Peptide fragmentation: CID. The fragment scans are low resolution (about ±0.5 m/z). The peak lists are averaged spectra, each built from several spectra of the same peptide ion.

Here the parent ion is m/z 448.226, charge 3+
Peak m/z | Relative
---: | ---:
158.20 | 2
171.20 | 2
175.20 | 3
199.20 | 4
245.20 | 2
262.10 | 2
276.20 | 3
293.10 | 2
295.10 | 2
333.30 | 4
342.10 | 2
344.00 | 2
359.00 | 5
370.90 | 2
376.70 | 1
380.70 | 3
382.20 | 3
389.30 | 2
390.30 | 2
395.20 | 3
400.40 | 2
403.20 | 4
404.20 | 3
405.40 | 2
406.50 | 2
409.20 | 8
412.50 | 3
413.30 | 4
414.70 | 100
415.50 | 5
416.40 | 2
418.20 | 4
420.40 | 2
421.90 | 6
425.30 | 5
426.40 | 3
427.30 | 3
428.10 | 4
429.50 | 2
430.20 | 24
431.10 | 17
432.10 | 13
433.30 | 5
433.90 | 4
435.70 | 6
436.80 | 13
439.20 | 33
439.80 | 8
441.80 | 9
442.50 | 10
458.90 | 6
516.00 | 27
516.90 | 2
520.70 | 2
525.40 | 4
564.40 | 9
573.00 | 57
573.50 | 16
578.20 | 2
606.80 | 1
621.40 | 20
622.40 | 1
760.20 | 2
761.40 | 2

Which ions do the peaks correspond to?
175.20 -> y1 +R, 276.20 -> y2 +T, 389.30 -> y3 +L, 380.70 -> y6^2 +PC(+57.02)N, 458.90 -> y7^2 +R, 516.00 -> y8^2 +N, 573.00 -> y9^2 +N, 621.40 -> y10^2 +P, 414.70 -> y10^3, 199.20 -> b2 +TP, 442.50 -> precursor-H2O^3

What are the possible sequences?
TPNNRPC(+57.02)NLTR
Chance of being right: 99%

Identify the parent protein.
Brefeldin A resistance protein (bfr1, P41820), residues 266 to 276.

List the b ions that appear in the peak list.
b2.

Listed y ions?
y1, y2, y3, y6, y7, y8, y9 and y10.

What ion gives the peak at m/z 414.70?
The m/z 414.70 peak is y10^3, meaning the last 10 residues (PNNRPCNLTR), charge 3+.